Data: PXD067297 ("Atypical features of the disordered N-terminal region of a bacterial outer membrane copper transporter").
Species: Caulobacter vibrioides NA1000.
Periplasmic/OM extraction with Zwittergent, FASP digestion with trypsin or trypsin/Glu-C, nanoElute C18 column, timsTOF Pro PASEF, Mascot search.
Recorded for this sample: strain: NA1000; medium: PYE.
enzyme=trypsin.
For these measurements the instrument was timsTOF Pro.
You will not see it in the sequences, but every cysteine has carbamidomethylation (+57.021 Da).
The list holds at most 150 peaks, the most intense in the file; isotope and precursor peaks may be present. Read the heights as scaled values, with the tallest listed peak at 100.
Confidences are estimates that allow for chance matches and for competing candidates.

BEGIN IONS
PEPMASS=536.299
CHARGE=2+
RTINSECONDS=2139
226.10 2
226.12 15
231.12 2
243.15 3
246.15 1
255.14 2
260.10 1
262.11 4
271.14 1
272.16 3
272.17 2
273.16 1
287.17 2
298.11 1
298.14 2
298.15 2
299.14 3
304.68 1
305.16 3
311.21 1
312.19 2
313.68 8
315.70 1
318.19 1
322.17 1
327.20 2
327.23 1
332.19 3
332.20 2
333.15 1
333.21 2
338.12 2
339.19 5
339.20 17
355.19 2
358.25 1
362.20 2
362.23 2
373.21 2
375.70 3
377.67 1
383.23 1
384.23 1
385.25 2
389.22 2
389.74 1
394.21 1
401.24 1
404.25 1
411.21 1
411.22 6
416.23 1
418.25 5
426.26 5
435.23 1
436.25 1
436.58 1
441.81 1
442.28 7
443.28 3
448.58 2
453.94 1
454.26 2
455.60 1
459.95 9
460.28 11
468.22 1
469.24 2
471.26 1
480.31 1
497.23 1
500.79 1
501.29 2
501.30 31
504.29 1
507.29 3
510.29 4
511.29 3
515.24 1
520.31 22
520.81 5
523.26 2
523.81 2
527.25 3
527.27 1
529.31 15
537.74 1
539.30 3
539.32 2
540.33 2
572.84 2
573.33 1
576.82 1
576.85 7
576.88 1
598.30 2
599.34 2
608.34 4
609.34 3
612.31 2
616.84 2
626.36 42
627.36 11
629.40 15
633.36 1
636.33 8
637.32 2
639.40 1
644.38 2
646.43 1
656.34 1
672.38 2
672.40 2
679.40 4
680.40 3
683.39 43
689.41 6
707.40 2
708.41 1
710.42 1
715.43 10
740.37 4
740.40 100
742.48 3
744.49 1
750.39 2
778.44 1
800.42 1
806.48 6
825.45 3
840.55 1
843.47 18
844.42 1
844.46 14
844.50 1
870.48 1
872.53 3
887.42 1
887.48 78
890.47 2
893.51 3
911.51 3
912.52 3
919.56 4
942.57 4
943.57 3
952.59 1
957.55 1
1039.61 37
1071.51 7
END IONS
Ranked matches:
#1 ALFGGPSGLPR (confidence 0.99)
Modified residues: none
Chemical formula: C49H78N14O13
Calculated monoisotopic mass: 1070.5873 Da
Explained intensity: 40%
Bonds covered: 8 of 10
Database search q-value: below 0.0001
Taxon: Caulobacter vibrioides
Neutral mass: 1070.583 Da
Annotated peaks: 272.17 is y2; 304.68 is y6-H2O^2; 313.68 is y6^2; 332.20 is b3; 385.25 is y3; 442.28 is y4; 443.28 is y4 isotope; 529.31 is y5; 612.31 is b7-H2O; 626.36 is y6; 627.36 is y6 isotope; 683.39 is y7; 740.40 is y8; 800.42 is b9; 887.48 is y9
Probably co-isolated: VMPQIPAELKPAVSK (3+), giving 231.12 is b2; 333.21 is y3; 404.25 is y4; 501.30 is y5; 629.40 is y6; 742.48 is y7; 942.57 is y9; 1039.61 is y10